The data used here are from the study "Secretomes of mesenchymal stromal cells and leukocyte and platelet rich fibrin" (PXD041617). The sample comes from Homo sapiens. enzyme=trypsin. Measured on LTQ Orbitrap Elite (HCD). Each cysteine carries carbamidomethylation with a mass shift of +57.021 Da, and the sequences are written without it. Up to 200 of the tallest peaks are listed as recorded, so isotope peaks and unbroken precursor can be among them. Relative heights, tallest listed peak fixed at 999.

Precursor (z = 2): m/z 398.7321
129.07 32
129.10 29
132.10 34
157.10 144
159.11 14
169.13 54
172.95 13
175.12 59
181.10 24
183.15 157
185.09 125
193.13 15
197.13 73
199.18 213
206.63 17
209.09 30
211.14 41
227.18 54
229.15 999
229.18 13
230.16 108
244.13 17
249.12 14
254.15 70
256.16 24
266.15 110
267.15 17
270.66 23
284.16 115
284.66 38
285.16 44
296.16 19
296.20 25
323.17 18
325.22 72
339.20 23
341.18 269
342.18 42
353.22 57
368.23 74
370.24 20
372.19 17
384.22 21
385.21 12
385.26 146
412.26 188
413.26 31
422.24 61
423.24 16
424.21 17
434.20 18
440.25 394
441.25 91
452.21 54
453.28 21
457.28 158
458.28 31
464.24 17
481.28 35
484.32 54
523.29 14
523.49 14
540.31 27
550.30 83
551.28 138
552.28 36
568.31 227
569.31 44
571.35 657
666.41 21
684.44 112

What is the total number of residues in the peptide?
8 residues long.

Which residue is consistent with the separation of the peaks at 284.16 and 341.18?
The gap is 57.02, which matches glycine (G), residue mass 57.02.

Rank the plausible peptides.
1. SPVGVQPI (prob. 99%)

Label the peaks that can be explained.
y1 (132.10), a2 (157.10), internal PV-CO (169.13), b2 (185.09), internal PV (197.13), y2-H2O (211.14), y2 (229.15), y2 isotope (230.16), internal PVG (254.15), a3 (256.16), b3-H2O (266.15), b3-H2O isotope (267.15), b3 (284.16), internal GVQ (285.16), b4-H2O (323.17), y3-H2O (339.20), b4 (341.18), b4 isotope (342.18), internal PVGV (353.22), internal VGVQ (384.22), a5 (412.26), a5 isotope (413.26), b5-H2O (422.24), b5 (440.25), b5 isotope (441.25), internal PVGVQ (481.28), a6 (540.31), b6-H2O (550.30), b6-NH3 (551.28), b6-NH3 isotope (552.28), b6 (568.31), b6 isotope (569.31)

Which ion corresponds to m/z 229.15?
m/z 229.15 is assigned as y2, that is, the last 2 residues (PI), charge 1+.

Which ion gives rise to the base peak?
The ion at m/z 229.15 is y2, corresponding to the last 2 residues (PI), charge 1+.